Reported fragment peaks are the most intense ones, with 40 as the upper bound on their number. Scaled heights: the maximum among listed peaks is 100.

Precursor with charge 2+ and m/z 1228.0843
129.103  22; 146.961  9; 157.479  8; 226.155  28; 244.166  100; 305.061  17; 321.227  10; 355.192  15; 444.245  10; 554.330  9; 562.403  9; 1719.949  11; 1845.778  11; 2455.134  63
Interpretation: KPLEELELDDLDLDEEDAEPK (possible, 60%)
Neutral mass: 2454.154 Da
Explained peaks: y1-H2O (129.10) | b2 (226.16) | y2 (244.17) | b3-H2O (321.23) | y3-H2O (355.19) | y4 (444.25)

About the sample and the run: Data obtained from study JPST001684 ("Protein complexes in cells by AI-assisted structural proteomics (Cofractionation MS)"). The material is from Bacillus subtilis subsp. subtilis str. 168. Sample details: strain: 168. enzyme=trypsin. The spectra were recorded on Q Exactive.